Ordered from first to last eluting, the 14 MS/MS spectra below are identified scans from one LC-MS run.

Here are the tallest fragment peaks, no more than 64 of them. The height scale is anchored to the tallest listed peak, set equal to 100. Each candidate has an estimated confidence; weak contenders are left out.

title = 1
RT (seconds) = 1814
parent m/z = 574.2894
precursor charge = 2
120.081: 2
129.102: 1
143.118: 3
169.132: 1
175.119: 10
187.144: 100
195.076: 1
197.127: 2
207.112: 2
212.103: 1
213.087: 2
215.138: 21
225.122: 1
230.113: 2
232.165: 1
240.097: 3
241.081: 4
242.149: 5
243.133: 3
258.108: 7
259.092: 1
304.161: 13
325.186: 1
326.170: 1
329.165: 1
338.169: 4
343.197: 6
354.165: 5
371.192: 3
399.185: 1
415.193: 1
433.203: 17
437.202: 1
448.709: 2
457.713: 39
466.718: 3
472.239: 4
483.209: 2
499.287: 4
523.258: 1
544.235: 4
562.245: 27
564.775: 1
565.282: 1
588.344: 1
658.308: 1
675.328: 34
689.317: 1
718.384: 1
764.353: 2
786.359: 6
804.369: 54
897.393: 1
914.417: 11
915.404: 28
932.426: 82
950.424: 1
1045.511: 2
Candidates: {"TLQELEEER picked at isotope +1": "99%"}
Formula: C47H79N13O20
Matched intensity: 93%
Bonds covered: 8 of 8
Order taken from the database: none
Peak labels:
175.12: y(1)
187.14: a(2)
197.13: b(2)-H2O
215.14: b(2)
225.12: int(EL-H2O)
230.11: int(QE-CO)
240.10: int(QE-H2O)
241.08: int(EE-H2O)
242.15: int(LQ)
243.13: int(EL)
258.11: int(QE)
259.09: int(EE)
304.16: y(2)
325.19: b(3)-H2O
326.17: b(3)-NH3
329.17: y(5)-H2O²⁺
338.17: y(5)²⁺
343.20: b(3)
371.19: int(LQE)
415.19: y(3)-H2O
433.20: y(3)
457.71: y(7)-H2O²⁺
466.72: y(7)²⁺
472.24: b(4)
523.26: y(8)²⁺
544.24: y(4)-H2O
562.25: y(4)
564.78: prec-H2O²⁺
565.28: prec-H2O²⁺ iso1
658.31: y(5)-NH3
675.33: y(5)
786.36: y(6)-H2O
804.37: y(6)
914.42: y(7)-H2O
915.40: y(7)-NH3
932.43: y(7)
1045.51: y(8)

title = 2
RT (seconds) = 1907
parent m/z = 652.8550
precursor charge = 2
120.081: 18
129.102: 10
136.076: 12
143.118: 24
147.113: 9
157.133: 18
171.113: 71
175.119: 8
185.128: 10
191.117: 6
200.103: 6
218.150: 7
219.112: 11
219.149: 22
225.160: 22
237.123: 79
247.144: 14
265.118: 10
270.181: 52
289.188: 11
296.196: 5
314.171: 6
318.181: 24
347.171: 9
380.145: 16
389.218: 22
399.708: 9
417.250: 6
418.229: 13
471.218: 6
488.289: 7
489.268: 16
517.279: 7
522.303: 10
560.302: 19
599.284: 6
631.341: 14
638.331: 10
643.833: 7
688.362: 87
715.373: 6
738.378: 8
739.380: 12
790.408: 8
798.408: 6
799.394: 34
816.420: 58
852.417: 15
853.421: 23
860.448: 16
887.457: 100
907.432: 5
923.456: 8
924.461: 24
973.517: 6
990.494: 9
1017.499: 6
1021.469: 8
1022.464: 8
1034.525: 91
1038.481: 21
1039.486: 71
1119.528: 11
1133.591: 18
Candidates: {"VAVFAQGAAAEAAK picked at isotope +1": "99%"}
Formula: C58H94N16O18
Matched intensity: 62%
Bonds covered: 12 of 13
Order taken from the database: V1-A2
Peak labels:
120.08: F immonium
129.10: y(1)-H2O
143.12: a(2)
147.11: y(1)
171.11: b(2)
191.12: int(FA-CO)
200.10: int(AQ)
218.15: y(2)
219.11: int(FA)
219.15: int(VF-CO)
247.14: int(VF)
270.18: b(3)
289.19: y(3)
318.18: int(AVF)
347.17: int(FAQ)
389.22: int(AVFA)
399.71: y(9)-H2O²⁺
417.25: b(4)
418.23: y(4)
488.29: b(5)
489.27: y(5)
560.30: y(6)
631.34: y(7)
688.36: y(8)
798.41: b(9)-NH3
799.39: y(9)-NH3
816.42: y(9)
887.46: y(10)
1017.50: y(11)-NH3
1034.53: y(11)
1133.59: y(12)

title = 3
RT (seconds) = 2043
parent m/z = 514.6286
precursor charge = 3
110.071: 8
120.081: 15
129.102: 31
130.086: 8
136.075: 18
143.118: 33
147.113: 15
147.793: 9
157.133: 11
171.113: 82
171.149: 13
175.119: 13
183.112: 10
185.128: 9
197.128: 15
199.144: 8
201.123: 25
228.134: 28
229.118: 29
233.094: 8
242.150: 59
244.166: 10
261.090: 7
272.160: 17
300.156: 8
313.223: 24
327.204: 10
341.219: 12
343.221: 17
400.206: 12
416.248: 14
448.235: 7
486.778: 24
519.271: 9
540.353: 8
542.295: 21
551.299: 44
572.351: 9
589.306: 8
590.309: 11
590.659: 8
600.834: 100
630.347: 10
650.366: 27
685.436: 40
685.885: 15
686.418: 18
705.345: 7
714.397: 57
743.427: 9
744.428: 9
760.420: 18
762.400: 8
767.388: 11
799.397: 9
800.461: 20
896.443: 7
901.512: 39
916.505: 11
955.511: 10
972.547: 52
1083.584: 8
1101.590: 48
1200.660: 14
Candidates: {"LGAVVEATDLRPTAK picked at isotope +1": "99%"}
Formula: C67H117N19O22
Matched intensity: 73%
Bonds covered: 12 of 14
Order taken from the database: P12-A14
Peak labels:
129.10: y(1)-H2O
130.09: y(1)-NH3
143.12: a(2)
147.11: y(1)
171.11: b(2)
171.15: int(VV-CO)
199.14: int(VV)
201.12: y(2)-NH3
228.13: int(GAV)
229.12: int(VE)
242.15: b(3)
300.16: int(VEA)
313.22: a(4)
327.20: int(GAVV)
341.22: b(4)
343.22: y(6)²⁺
416.25: y(4)
486.78: y(9)²⁺
542.30: y(10)-H2O²⁺
551.30: y(10)²⁺
572.35: y(5)
600.83: y(11)²⁺
650.37: y(12)²⁺
685.44: y(6)
685.89: y(13)²⁺
714.40: y(14)²⁺
800.46: y(7)
901.51: y(8)
972.55: y(9)
1083.58: y(10)-H2O
1101.59: y(10)
1200.66: y(11)

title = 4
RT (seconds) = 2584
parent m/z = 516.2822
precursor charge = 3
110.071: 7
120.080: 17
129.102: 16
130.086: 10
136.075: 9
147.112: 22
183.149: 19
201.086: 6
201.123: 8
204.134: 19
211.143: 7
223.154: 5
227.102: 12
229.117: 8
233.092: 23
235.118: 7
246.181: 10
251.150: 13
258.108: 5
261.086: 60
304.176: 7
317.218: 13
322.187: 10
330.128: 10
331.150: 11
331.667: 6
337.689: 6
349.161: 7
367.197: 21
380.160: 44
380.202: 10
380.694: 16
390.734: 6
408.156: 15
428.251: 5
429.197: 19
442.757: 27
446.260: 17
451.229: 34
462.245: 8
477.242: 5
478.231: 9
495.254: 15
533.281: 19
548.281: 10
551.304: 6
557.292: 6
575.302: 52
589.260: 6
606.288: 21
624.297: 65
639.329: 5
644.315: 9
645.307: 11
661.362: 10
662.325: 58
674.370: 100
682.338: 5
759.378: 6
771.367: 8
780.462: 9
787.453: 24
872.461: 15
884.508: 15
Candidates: {"NPHLAEPLVEEAVK picked at isotope +1": "99%"}
Formula: C69H112N18O22
Matched intensity: 60%
Bonds covered: 11 of 13
Order taken from the database: N1-H3
Peak labels:
110.07: H immonium
129.10: y(1)-H2O
130.09: y(1)-NH3
147.11: y(1)
183.15: int(PL-CO)
201.09: int(AE)
201.12: int(VE-CO)
211.14: int(PL)
223.15: int(HL-CO)
227.10: int(EP)
229.12: int(VE)
235.12: int(PH)
246.18: y(2)
251.15: int(HL)
317.22: y(3)
322.19: int(HLA)
330.13: int(EEA)
331.15: b(3)-H2O
331.67: b(6)²⁺
337.69: y(6)²⁺
349.16: b(3)
428.25: y(4)-H2O
429.20: int(VEEA)
442.76: y(8)²⁺
446.26: y(4)
451.23: int(HLAE)
462.25: b(4)
533.28: b(5)
548.28: int(PHLAE)
557.29: y(5)-H2O
575.30: y(5)
639.33: int(PLVEEA)
644.32: b(6)-H2O
662.33: b(6)
674.37: y(6)
759.38: b(7)
787.45: y(7)
872.46: b(8)
884.51: y(8)

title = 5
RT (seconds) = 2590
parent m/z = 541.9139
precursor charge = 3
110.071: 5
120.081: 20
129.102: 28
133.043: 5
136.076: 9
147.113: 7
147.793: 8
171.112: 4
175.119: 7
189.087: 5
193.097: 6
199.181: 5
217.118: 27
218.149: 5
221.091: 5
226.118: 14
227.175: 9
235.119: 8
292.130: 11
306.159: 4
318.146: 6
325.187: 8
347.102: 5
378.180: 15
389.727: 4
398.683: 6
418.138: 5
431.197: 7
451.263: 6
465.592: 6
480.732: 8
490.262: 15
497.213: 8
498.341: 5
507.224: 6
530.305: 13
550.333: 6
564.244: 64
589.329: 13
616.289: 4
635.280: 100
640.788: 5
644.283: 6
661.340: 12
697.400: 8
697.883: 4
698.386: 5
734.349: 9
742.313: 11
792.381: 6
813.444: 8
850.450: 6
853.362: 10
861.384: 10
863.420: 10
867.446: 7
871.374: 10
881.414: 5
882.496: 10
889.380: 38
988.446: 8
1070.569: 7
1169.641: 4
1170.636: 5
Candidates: {"GSTPHFDFVAGEC[Carbamidomethyl]AK picked at isotope +1": "99%"}
Formula: C71H103N19O23S
Matched intensity: 56%
Bonds covered: 9 of 14
Order taken from the database: G1-P4, H5-D7
Peak labels:
110.07: H immonium
120.08: F immonium
129.10: y(1)-H2O
133.04: C(cam) immonium
147.11: y(1)
171.11: int(VA)
189.09: int(ST)
218.15: y(2)
235.12: int(PH)
318.15: y(6)²⁺
347.10: int(GEC[Carbamidomethyl])
378.18: y(3)
418.14: int(AGEC[Carbamidomethyl])
497.21: int(PHFD)
507.22: y(4)
564.24: y(5)
635.28: y(6)
640.79: y(11)²⁺
644.28: int(PHFDF)
734.35: y(7)
742.31: b(7)
861.38: a(8)
871.37: b(8)-H2O
881.41: y(8)
889.38: b(8)
988.45: b(9)

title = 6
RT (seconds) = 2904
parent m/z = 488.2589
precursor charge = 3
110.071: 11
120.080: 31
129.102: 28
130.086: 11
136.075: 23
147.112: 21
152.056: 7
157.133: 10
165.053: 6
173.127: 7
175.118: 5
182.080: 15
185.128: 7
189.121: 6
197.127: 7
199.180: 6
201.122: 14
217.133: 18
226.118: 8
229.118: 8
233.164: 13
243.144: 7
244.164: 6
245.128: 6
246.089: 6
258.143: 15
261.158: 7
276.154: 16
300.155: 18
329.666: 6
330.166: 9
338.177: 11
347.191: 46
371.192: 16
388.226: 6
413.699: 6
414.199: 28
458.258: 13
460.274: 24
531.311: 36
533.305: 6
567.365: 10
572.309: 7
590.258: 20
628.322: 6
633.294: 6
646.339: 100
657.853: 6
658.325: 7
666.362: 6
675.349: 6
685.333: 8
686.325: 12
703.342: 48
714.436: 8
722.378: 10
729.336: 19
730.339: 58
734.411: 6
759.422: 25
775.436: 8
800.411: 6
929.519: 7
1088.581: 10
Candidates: {"MNKSELIDAIAEK picked at isotope +1": "99%"}
Formula: C62H108N16O22S
Matched intensity: 57%
Bonds covered: 10 of 12
Order taken from the database: M1-N2, S4-E5
Peak labels:
129.10: y(1)-H2O
130.09: y(1)-NH3
147.11: y(1)
157.13: int(AI-CO)
185.13: int(AI)
201.12: int(ID-CO)
229.12: int(ID)
243.14: int(NK)
246.09: b(2)
258.14: y(2)-H2O
276.15: y(2)
300.16: int(IDA)
330.17: y(3)-NH3
347.19: y(3)
371.19: int(DAIA)
458.26: int(KSEL)
460.27: y(4)
531.31: y(5)
590.26: b(5)
628.32: y(6)-H2O
646.34: y(6)
658.33: b(12)²⁺
675.35: a(6)
685.33: b(6)-H2O
703.34: b(6)
759.42: y(7)
1088.58: y(10)

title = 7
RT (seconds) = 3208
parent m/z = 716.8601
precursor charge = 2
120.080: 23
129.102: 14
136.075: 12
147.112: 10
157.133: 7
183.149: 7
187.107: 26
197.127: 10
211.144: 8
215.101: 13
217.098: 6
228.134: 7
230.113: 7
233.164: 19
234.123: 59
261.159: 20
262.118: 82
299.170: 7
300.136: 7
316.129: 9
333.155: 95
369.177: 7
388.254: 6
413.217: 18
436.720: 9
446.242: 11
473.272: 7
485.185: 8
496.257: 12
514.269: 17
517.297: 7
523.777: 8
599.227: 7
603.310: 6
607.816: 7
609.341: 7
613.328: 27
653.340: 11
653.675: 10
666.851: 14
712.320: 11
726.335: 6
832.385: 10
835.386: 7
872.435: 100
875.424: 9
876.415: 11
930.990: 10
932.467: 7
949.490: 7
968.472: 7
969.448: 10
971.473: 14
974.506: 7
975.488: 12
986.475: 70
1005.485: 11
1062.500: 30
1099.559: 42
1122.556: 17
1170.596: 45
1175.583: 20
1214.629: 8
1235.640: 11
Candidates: {"NFAINPEEEIQK picked at isotope +1": "99%"}
Formula: C63H98N16O22
Matched intensity: 55%
Bonds covered: 7 of 11
Order taken from the database: N1-F2, P6-E8, I10-Q11
Peak labels:
120.08: F immonium
129.10: y(1)-H2O
147.11: y(1)
228.13: int(IN)
234.12: a(2)
262.12: b(2)
299.17: int(AIN)
316.13: b(3)-NH3
333.16: b(3)
388.25: y(3)
436.72: y(7)²⁺
446.24: b(4)
485.19: int(PEEE)
517.30: y(4)
872.44: y(7)
968.47: y(8)-H2O
969.45: y(8)-NH3
986.48: y(8)
1099.56: y(9)
1170.60: y(10)

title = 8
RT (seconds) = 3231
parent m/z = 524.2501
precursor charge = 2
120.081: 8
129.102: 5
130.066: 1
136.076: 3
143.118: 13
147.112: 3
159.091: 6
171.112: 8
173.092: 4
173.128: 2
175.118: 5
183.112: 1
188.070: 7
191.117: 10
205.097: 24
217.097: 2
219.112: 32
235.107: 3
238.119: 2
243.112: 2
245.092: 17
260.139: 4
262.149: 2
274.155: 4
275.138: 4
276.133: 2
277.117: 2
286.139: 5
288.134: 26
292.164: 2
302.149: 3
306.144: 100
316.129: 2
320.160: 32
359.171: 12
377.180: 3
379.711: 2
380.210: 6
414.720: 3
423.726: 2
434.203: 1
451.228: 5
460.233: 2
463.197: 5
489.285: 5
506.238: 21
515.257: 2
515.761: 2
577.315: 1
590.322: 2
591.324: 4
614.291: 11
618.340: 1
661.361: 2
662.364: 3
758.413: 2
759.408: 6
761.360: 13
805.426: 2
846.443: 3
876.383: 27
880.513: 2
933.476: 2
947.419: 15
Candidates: {"VADFYFER picked at isotope +1": "99%"}
Formula: C50H67N11O14
Matched intensity: 23%
Bonds covered: 6 of 7
Order taken from the database: F6-E7
Peak labels:
120.08: F immonium
136.08: Y immonium
143.12: a(2)
171.11: b(2)
175.12: y(1)
286.14: b(3)
434.20: y(3)-NH3
451.23: y(3)
614.29: y(4)
761.36: y(5)
876.38: y(6)
947.42: y(7)

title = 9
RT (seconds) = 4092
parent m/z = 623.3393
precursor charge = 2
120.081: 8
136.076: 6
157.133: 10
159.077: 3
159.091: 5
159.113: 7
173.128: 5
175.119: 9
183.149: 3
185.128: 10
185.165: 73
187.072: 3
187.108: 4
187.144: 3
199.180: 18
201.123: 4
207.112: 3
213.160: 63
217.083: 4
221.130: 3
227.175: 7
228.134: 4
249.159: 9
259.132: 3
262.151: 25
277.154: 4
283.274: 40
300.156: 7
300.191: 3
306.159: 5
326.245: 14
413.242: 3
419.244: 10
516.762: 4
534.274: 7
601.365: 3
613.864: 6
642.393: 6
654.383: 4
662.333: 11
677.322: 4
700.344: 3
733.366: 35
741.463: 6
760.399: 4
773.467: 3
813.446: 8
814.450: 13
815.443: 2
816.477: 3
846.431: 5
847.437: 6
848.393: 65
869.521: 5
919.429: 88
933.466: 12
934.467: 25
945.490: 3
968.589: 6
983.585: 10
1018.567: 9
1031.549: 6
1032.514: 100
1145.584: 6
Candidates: {"VLLADAQDLMR picked at isotope +1": "99%"}
Formula: C53H93N15O17S
Matched intensity: 65%
Bonds covered: 9 of 10
Order taken from the database: V1-L2
Peak labels:
157.13: int(LA-CO)
159.08: int(AD-CO)
175.12: y(1)
185.13: int(LA)
185.17: a(2)
187.07: int(AD)
199.18: int(LL-CO)
213.16: b(2)
227.18: int(LL)
300.16: int(LAD)
306.16: y(2)
326.25: b(3)
413.24: int(LLAD)
419.24: y(3)
516.76: y(9)²⁺
534.27: y(4)
662.33: y(5)
733.37: y(6)
848.39: y(7)
919.43: y(8)
1032.51: y(9)

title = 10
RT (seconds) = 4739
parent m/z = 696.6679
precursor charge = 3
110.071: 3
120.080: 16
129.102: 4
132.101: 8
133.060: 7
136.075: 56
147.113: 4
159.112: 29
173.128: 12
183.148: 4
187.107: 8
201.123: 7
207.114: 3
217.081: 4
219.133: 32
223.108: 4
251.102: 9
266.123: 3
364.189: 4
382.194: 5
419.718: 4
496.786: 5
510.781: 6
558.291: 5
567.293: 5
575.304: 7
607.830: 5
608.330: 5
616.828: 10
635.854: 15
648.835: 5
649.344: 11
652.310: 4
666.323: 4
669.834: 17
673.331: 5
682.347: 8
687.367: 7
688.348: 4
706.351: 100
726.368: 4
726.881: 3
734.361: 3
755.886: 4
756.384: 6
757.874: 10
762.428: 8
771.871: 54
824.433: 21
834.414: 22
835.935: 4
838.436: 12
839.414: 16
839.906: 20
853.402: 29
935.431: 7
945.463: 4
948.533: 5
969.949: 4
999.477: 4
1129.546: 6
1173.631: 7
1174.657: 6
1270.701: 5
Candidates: {"RLNTTTHPVEFDMYYSL picked at isotope +1": "99%"}
Formula: C94H139N23O29S
Matched intensity: 52%
Bonds covered: 10 of 16
Order taken from the database: R1-T6, P8-V9
Peak labels:
110.07: H immonium
120.08: F immonium
132.10: y(1)
136.08: Y immonium
201.12: y(2)-H2O
219.13: y(2)
223.11: int(YS-CO)
251.10: int(YS)
364.19: y(3)-H2O
382.19: y(3)
510.78: b(9)²⁺
575.30: b(10)²⁺
648.84: b(11)²⁺
687.37: b(6)
706.35: b(12)²⁺
771.87: b(13)²⁺
824.43: b(7)
853.40: b(14)²⁺

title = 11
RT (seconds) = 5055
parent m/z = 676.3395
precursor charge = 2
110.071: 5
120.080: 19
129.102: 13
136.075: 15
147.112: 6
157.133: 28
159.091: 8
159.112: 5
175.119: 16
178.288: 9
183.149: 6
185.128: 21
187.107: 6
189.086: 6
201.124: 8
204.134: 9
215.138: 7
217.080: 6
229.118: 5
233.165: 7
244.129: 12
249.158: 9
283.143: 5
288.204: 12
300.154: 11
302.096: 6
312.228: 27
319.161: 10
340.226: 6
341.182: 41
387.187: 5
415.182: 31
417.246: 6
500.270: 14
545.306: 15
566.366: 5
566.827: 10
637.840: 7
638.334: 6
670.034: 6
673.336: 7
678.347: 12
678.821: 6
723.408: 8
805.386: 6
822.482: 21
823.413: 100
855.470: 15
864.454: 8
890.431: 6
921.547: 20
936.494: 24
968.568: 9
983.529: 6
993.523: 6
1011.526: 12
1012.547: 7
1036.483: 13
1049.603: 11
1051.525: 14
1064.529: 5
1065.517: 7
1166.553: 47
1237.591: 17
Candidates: {"LADDIFMQELR picked at isotope +1": "99%"}
Formula: C59H95N15O19S
Matched intensity: 46%
Bonds covered: 9 of 10
Order taken from the database: F6-M7
Peak labels:
120.08: F immonium
157.13: a(2)
175.12: y(1)
185.13: b(2)
201.12: int(DI-CO)
229.12: int(DI)
288.20: y(2)
300.15: b(3)
302.10: int(ADD)
387.19: a(4)
415.18: b(4)
417.25: y(3)
545.31: y(4)
823.41: y(6)
936.49: y(7)
1051.53: y(8)
1166.55: y(9)
1237.59: y(10)

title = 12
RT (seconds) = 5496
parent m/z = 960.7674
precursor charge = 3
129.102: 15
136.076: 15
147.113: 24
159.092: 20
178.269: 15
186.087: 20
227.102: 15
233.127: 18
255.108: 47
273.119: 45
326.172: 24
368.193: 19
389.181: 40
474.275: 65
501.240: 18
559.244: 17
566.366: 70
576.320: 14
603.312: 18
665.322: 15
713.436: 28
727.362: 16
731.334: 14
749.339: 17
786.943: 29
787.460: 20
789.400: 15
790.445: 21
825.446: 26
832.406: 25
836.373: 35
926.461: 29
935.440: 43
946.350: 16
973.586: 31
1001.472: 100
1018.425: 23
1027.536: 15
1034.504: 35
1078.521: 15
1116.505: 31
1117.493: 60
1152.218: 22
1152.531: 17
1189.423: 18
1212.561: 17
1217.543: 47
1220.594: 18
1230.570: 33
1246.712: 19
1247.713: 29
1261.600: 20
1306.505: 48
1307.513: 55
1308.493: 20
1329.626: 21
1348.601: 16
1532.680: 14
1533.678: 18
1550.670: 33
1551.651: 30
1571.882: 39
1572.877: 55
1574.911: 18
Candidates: {"EMDKVQDGDVLVSDMTDPDWEPVMK picked at isotope +1": "99%"}
Formula: C122H191N29O45S3
Matched intensity: 35%
Bonds covered: 13 of 24
Order taken from the database: E1-Q6, D7-D9, S13-D14, P18-D19, P22-M24
Peak labels:
129.10: y(1)-H2O
147.11: y(1)
159.09: W immonium
326.17: int(EPV)
474.28: y(4)
501.24: y(8)²⁺
559.24: b(10)²⁺
603.31: y(5)
665.32: b(12)²⁺
731.33: b(6)
789.40: y(6)
1001.47: y(8)
1018.43: b(9)
1116.51: y(9)
1117.49: b(10)
1212.56: b(11)-H2O
1217.54: y(10)
1230.57: b(11)
1329.63: b(12)
1348.60: y(11)
1550.67: y(13)

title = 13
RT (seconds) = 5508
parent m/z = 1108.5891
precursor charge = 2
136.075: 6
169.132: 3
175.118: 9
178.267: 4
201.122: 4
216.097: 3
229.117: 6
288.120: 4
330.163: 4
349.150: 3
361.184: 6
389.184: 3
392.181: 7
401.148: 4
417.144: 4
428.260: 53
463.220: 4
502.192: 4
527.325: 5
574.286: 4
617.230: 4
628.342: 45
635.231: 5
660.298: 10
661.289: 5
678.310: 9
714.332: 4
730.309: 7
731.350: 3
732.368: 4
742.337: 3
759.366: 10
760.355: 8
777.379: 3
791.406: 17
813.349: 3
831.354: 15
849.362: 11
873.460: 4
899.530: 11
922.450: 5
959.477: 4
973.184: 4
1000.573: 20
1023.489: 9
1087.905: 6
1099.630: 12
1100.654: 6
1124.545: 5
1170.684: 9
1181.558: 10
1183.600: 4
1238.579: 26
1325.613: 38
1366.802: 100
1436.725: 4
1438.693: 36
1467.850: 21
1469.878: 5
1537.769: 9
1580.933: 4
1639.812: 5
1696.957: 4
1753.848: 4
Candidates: {"EASMTDLTPVAVTGTLTVPVGR picked at isotope +1": "99%"}
Formula: C95H163N25O33S
Matched intensity: 47%
Bonds covered: 11 of 21
Order taken from the database: E1-S3, M4-D6, P9-V10, G14-T17, P19-G21
Peak labels:
175.12: y(1)
201.12: int(VT)
229.12: int(DL)
288.12: b(3)
330.16: int(TDL)
401.15: b(4)-H2O
428.26: y(4)
502.19: b(5)-H2O
527.33: y(5)
617.23: b(6)-H2O
635.23: b(6)
730.31: b(7)-H2O
831.35: b(8)-H2O
849.36: b(8)
899.53: y(9)
1000.57: y(10)
1099.63: y(11)
1170.68: y(12)
1366.80: y(14)
1467.85: y(15)
1580.93: y(16)

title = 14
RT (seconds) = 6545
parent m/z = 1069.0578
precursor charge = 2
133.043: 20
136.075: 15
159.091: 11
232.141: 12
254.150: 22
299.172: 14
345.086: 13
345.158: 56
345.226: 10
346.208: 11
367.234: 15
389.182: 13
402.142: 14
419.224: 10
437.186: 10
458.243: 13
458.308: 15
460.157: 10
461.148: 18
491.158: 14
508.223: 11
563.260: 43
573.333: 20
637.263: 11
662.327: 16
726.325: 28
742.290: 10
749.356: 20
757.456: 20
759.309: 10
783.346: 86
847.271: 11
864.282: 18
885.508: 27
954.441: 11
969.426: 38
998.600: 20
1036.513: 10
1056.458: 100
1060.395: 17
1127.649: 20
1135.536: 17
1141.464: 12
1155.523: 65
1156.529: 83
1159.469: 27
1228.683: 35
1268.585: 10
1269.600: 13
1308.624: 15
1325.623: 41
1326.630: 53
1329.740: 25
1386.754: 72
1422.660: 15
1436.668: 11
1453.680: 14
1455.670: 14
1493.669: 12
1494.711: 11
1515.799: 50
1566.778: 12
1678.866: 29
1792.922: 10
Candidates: {"IAC[Carbamidomethyl]LYEGTTEIQALDLLGR picked at isotope +1": "99%"}
Formula: C93H154N24O31S
Matched intensity: 32%
Bonds covered: 14 of 18
Order taken from the database: I1-C3, A13-L14, G18-R19
Peak labels:
133.04: C(cam) immonium
136.08: Y immonium
232.14: y(2)
345.16: b(3)
345.23: y(3)
437.19: int(C[Carbamidomethyl]LY)
458.24: b(4)
458.31: y(4)
508.22: int(AC[Carbamidomethyl]LY)
573.33: y(5)
757.46: y(7)
885.51: y(8)
998.60: y(9)
1127.65: y(10)
1228.68: y(11)
1329.74: y(12)
1386.75: y(13)
1515.80: y(14)
1678.87: y(15)

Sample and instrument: Proteolysis was carried out with trypsin. Fragmentation: HCD; instrument: LTQ Orbitrap.